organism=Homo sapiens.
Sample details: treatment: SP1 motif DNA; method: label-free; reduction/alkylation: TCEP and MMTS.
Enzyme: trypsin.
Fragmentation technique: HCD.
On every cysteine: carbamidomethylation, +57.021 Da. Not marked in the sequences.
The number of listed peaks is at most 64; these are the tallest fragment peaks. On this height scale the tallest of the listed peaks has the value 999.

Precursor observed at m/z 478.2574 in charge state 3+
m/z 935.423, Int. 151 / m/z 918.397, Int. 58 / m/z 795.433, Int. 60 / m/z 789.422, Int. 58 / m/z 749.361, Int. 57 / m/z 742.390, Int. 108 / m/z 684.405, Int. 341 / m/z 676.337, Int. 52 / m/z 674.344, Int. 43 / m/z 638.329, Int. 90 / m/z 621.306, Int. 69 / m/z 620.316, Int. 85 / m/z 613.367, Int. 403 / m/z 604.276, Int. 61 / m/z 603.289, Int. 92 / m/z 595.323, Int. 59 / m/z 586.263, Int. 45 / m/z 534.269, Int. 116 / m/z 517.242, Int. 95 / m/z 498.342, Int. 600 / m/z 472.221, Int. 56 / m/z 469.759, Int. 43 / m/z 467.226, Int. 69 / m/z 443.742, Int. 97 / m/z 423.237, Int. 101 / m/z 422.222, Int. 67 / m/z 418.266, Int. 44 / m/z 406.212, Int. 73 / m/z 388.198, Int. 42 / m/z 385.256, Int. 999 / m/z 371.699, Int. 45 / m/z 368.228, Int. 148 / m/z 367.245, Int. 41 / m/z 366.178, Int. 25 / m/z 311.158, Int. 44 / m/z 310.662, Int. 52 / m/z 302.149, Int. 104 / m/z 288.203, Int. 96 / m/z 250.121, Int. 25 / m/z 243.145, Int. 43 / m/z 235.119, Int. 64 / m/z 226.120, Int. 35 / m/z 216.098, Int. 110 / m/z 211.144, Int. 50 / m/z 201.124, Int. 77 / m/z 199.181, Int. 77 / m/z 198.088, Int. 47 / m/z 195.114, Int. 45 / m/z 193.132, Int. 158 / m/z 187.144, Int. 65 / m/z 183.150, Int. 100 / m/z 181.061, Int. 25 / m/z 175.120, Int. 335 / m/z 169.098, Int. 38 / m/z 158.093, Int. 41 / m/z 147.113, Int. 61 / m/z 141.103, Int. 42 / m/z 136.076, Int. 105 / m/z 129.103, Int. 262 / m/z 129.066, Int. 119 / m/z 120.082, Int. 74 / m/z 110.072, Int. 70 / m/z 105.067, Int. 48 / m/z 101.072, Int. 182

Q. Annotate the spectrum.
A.
| m/z | ion |
|---|---|
| 175.12 | y1 +R |
| 288.20 | y2 +I |
| 385.26 | y3 +P |
| 193.13 | y3^2 |
| 498.34 | y4 +I |
| 613.37 | y5 +D |
| 684.41 | y6 +A |
| 243.15 | b2 +KN |
| 406.21 | b3 +Y |
| 534.27 | b4 +Q |
| 621.31 | b5 +S |
| 311.16 | b5^2 |
| 749.36 | b6 +Q |
| 935.42 | b8 +AD |
| 158.09 | y1-NH3 |
| 367.25 | y3-H2O |
| 368.23 | y3-NH3 |
| 795.43 | y7-NH3 |
| 226.12 | b2-NH3 |
| 388.20 | b3-H2O |
| 517.24 | b4-NH3 |
| 603.29 | b5-H2O |
| 604.28 | b5-NH3 |
| 302.15 | b5-H2O^2 |
| 366.18 | b6-H2O^2 |
| 918.40 | b8-NH3 |
| 183.15 | internal IP-CO |
| 198.09 | internal QS-H2O |
| 211.14 | internal IP |
| 216.10 | internal QS |
| 101.07 | immonium Q |
| 136.08 | immonium Y |

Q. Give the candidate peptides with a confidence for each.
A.
1. KNYQSQADIPIR	99%

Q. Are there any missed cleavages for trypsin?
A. Missed cleavages: 1; C-terminal to K1.